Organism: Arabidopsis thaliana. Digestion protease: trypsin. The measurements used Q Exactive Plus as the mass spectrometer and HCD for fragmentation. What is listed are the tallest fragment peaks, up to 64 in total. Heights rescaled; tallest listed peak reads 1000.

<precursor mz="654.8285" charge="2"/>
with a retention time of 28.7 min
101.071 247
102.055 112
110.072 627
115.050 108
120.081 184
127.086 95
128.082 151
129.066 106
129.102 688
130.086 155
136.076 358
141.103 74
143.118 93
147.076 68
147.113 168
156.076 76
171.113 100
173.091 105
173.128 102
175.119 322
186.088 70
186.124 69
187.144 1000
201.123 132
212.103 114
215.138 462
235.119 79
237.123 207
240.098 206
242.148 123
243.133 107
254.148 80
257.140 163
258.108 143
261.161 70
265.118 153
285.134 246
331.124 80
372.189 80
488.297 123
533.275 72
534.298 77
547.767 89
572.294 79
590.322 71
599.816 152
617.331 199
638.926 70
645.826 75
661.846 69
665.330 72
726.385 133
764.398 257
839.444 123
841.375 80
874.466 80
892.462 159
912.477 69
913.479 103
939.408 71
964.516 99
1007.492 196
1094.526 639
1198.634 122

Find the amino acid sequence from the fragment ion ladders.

Neutral mass 1307.642 Da (precursor m/z 654.8285, 2+).

y series (read from the C-terminus; start 19.018, water plus a proton):
y1 175.119: +156.101 = R
y ion 488.297: +313.178 = a stretch that the mass alone does not identify
y ion 617.331: +129.034 = E
y ion 764.398: +147.067 = F
y ion 892.462: +128.064 = Q
y ion 1007.492: +115.030 = D
y ion 1094.526: +87.034 = S
Last y -> MH+ (whole peptide): 214.12 = a mass that would fit L/I + T

The steps fix <gap 214.12>SDQFE<gap 313.178>R, where a mass stands for residues that they leave open.

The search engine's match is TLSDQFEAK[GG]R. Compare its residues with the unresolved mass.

Gap 214.12 -> TL (214.132)
Gap 313.178 -> AK[GG] (313.175)
Total: 1307.647 Da calculated, 1307.642 Da from the precursor.

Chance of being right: 0.99
Peak annotations:
immonium Q	101.071
immonium E	102.055
immonium F	120.081
y(1)	175.119
a(2)	187.144
b(2)	215.138
SDQ internal	331.124
y(3)	488.297
y(8)^2+	547.767
y(4)	617.331
p-H2O^2+	645.826
y(5)	764.398
y(6)-H2O	874.466
y(6)	892.462
y(7)	1007.492
y(8)	1094.526